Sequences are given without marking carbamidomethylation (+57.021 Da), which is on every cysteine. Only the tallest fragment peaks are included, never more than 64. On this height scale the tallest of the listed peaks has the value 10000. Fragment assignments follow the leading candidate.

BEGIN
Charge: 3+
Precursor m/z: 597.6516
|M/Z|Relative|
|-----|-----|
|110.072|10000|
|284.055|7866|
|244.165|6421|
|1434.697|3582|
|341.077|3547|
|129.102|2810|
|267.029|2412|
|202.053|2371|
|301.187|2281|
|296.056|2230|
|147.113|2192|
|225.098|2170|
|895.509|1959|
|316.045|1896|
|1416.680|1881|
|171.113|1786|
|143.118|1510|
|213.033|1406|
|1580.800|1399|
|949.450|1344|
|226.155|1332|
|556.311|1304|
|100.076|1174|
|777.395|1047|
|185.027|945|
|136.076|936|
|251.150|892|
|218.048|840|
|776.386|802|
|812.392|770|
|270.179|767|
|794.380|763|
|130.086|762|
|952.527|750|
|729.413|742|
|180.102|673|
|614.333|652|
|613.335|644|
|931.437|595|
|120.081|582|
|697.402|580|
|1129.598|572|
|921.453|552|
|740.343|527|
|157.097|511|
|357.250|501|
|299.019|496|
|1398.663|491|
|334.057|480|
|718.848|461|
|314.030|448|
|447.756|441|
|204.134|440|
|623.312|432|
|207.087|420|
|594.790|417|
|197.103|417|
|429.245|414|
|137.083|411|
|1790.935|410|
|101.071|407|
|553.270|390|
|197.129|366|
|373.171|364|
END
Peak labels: 147.113 y1 +K, 244.165 y2 +P, 357.250 y3 +I, 729.413 y7, 225.098 b2 +HS, 553.270 b5 +TVQ, 812.392 b8 +STA, 949.450 b9 +H, 1434.697 b14, 129.102 y1-H2O, 130.086 y1-NH3, 226.155 y2-H2O, 207.087 b2-H2O, 794.380 b8-H2O, 931.437 b9-H2O, 594.790 b12-H2O(2+), 1416.680 b14-H2O, 197.103 a2, 921.453 a9, 1790.935 precursor, 373.171 GSLD internal, 101.071 immonium Q, 110.072 immonium H
Likeliest peptide: HSTVQSTAHLGSLDIPK (prob. 0.99)
Formula: C77H127N23O26
Monoisotopic mass: 1789.9323 Da
Explained intensity: 44%
Bonds covered: 8 of 16
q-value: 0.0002
Residues whose order the peaks leave open: H1-S2, T3-Q5, S6-A8, G11-D14

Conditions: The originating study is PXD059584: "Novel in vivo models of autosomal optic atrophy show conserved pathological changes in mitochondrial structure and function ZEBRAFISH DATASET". Species: Danio rerio. Sample conditions: material: larval heads. The protein sample was treated with trypsin for digestion. Spectra from Q Exactive. Processing: isotope clusters collapsed and converted to charge 1; other peaks left as measured.